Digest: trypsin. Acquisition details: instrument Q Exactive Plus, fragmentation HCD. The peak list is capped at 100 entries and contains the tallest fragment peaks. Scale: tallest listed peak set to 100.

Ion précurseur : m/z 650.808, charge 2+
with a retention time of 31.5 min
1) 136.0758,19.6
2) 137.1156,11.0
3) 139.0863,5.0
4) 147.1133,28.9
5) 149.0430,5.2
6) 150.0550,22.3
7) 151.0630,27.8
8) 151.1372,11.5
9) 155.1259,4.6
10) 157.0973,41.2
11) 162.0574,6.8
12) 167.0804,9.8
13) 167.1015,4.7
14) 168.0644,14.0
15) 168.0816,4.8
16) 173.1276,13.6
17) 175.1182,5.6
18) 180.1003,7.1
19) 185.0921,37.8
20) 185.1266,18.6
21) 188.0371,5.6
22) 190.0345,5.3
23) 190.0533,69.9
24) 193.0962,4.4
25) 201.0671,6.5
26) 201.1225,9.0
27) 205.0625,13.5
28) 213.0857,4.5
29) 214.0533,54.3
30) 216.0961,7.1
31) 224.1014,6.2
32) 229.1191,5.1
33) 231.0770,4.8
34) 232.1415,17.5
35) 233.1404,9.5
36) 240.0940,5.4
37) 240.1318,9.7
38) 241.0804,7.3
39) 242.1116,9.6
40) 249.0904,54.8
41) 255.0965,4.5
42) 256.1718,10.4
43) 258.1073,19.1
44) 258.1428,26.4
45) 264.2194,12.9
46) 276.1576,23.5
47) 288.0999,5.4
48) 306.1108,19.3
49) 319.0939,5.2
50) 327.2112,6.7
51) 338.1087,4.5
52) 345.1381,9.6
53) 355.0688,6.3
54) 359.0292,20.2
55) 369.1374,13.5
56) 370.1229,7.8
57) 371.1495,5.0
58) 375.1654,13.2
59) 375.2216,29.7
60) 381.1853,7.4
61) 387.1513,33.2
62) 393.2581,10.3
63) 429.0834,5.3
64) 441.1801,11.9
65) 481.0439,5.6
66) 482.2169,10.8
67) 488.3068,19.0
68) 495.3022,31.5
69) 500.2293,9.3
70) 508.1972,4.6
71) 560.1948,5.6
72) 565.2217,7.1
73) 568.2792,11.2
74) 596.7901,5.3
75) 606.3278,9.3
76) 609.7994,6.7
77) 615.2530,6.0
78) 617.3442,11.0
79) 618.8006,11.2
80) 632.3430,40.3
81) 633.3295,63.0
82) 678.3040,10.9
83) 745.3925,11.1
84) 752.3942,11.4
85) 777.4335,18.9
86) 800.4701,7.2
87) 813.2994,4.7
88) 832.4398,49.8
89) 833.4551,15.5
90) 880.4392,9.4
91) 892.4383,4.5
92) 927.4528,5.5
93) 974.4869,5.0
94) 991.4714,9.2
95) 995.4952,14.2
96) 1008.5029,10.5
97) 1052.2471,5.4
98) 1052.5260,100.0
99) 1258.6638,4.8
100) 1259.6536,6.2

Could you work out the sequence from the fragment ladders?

The precursor sits at m/z 650.808 with charge 2+, so the neutral mass is 1299.601 Da.

Reading the y ions from the C-terminus, with water plus a proton (19.018) as the start:
y1 147.1133: +128.0955 = K
y2 276.1576: +129.0443 = E
y3 375.2216: +99.0640 = V
y4 488.3068: +113.0852 = L/I
y5 617.3442: +129.0374 = E
y7 832.4398: +215.0956 = a gap that fits N + T, or Q + S (order open)
y8 995.4952: +163.0554 = Y
y9 1052.5260: +57.0308 = G
Last y ion to whole peptide (MH+): 248.08 = a gap that fits M(+15.99) + T (order open)

b-ion ladder, read starting at the N-terminus, from a single proton (1.007):
b2 249.0904: +248.0831 = a gap that fits M(+15.99) + T (order open)
b3 306.1108: +57.0204 = G
b 813.2994: +507.1886 = a gap (residues unknown)

That gives {248.0831}GY{215.0956}ELVEK; these steps do not settle the rest. L stands for leucine or isoleucine, which have the same mass.

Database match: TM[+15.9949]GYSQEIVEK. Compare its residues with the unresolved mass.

248.0831 = TM[+15.9949] (calculated 248.083)
215.0956 = SQ (calculated 215.091)
Calculated mass 1299.602 Da; observed 1299.601 Da.

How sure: very high
Peak annotations:
1052.53 → y9
249.09 → b2
832.44 → y7
185.09 → b2-64
375.22 → y3
147.11 → y1
258.14 → y2-18
276.16 → y2
136.08 → immonium Y
306.11 → b3
488.31 → y4
995.50 → y8
617.34 → y5
345.14 → int. SQE
242.11 → b3-64
288.10 → b3-18
231.08 → b2-18
813.30 → b7